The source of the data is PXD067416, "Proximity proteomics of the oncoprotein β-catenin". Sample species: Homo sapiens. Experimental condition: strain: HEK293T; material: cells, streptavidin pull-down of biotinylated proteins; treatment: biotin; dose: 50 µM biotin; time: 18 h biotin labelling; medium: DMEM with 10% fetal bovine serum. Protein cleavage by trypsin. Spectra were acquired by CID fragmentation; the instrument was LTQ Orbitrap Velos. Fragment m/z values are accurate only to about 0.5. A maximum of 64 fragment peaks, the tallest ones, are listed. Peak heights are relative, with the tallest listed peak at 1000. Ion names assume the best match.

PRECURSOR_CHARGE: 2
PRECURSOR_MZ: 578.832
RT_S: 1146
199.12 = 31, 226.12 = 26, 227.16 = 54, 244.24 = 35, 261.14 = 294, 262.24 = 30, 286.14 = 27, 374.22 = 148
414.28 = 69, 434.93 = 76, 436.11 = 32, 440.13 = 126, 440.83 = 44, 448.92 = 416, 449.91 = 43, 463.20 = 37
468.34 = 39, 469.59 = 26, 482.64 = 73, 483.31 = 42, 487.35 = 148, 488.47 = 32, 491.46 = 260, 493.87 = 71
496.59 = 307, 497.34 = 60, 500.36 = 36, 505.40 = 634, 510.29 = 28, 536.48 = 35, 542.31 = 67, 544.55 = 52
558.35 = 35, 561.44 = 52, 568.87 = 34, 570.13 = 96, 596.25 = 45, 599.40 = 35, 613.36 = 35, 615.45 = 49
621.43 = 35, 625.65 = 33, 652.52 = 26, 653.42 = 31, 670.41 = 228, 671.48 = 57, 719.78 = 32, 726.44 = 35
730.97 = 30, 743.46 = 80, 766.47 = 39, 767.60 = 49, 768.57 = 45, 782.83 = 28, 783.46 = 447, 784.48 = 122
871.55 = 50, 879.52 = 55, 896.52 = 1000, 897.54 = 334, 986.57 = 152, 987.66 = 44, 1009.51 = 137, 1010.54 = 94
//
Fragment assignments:
ion	m/z
y2 +LE	261.14
y3 +L	374.22
y4 +L	487.35
y5 +A	558.35
y6 +G	615.45
y7 +Q	743.46
y8 +K	871.55
y9 +D	986.57
b3 +GID	286.14
b4 +K	414.28
b5 +Q	542.31
b6 +G	599.40
b7 +A	670.41
b8 +L	783.46
b9 +L	896.52
b9 2+	448.92
b10 +L	1009.51
b10 2+	505.40
y7-NH3	726.44
b7-NH3	653.42
b8-NH3	766.47
b9-NH3	879.52
p-H2O 2+	570.13
y4 isotope	488.47
b7 isotope	671.48
b8 isotope	784.48
b9 isotope	897.54
y9 isotope	987.66
b10 isotope	1010.54
Top candidate: GIDKQGALLLE
Match confidence: almost certain
Could also be: n/a
Mods: none
Molecular formula: C51H89N13O17
Monoisotopic mass: 1155.6499 Da
Matched intensity: 71%
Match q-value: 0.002
Protein: Bifunctional ligase/repressor BirA (birA, P06709)
Protein positions: 291-301
Organism: Escherichia coli